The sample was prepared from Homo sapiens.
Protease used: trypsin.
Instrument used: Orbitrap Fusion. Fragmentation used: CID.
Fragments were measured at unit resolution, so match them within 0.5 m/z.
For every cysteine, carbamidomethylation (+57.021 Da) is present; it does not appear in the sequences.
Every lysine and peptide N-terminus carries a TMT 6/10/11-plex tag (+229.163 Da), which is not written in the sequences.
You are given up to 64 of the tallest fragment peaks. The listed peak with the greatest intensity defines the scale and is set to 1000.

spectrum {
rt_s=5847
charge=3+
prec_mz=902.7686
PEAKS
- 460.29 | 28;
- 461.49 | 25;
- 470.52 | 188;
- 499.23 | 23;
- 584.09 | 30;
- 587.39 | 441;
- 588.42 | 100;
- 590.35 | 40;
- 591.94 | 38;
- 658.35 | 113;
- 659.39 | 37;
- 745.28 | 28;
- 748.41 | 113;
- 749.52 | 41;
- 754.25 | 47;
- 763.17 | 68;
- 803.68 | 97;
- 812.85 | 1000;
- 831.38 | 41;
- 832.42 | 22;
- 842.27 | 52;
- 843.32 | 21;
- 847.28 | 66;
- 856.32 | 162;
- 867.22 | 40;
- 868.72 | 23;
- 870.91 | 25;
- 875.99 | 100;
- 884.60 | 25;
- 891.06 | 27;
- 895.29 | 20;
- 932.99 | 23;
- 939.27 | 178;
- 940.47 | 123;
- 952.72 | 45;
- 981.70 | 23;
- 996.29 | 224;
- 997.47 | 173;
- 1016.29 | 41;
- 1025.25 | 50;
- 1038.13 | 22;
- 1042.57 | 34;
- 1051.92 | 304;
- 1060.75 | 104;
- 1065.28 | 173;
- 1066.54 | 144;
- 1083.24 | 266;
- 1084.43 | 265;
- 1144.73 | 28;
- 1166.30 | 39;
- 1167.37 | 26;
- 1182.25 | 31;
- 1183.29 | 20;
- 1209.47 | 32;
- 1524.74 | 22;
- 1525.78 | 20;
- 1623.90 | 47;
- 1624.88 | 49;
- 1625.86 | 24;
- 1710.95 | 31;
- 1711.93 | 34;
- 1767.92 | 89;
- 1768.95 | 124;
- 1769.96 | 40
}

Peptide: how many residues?
Length: 24 residues.

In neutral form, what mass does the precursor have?
That works out to 2705.284 Da: (m/z − 1.00728) × 3.

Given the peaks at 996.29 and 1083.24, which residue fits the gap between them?
The match is serine (S): gap 86.95, residue mass 87.03.

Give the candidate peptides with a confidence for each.
NVM[Oxidation]SAFGLTDDQVSGPPSAPAEDR, probability 99%

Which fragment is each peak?
mz,ion
587.39,y5
658.35,y6
745.28,y7
842.27,y8
939.27,y9
470.52,y9^2
996.29,y10
1083.24,y11
591.94,y12^2
590.35,b3
748.41,b5
895.29,b6
1166.30,b9
1524.74,b12
812.85,b13^2
856.32,b14^2
1767.92,b15
884.60,b15^2
932.99,b16^2
1060.75,b19^2
1144.73,b21^2
1051.92,b19-18^2
803.68,b13-18^2 or b13-17^2
1065.28,b8 or y11-18
588.42,y5 13C
659.39,y6 13C
749.52,b5 13C
843.32,y8 13C
997.47,y10 13C
1167.37,b9 13C
1525.78,b12 13C